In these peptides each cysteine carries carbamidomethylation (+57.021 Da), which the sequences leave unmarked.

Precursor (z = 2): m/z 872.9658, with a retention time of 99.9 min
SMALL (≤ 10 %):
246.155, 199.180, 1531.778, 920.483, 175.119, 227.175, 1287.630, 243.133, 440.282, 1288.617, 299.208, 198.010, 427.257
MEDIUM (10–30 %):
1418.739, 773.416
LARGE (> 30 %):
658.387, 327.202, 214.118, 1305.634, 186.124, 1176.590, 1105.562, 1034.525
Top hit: NVLIEAANFDPTTIAR
Confidence: near certain
Modified residues: none
Mass error: +0.9 ppm
Intensity explained: 94%
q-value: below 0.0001
Measured neutral mass: 1743.917 Da
Order not shown by the fragments: N1-V2, P11-I14
Assigned peaks: 175.119 is y_1; 186.124 is a_2; 199.180 is internal LI-CO; 214.118 is b_2; 227.175 is internal LI; 243.133 is internal IE; 246.155 is y_2; 299.208 is a_3; 327.202 is b_3; 427.257 is internal LIEA; 440.282 is b_4; 658.387 is y_6; 773.416 is y_7; 920.483 is y_8; 1034.525 is y_9; 1105.562 is y_10; 1176.590 is y_11; 1287.630 is y_12-H2O; 1288.617 is y_12-NH3; 1305.634 is y_12

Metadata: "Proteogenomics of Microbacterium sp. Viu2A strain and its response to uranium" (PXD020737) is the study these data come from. The material is from Microbacterium sp. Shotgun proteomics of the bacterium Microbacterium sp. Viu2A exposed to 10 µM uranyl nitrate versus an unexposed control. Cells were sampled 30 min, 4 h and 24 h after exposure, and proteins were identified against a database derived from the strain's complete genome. The sample: strain: Viu2A. The peptides result from digestion with trypsin. MS/MS acquired on Q Exactive HF.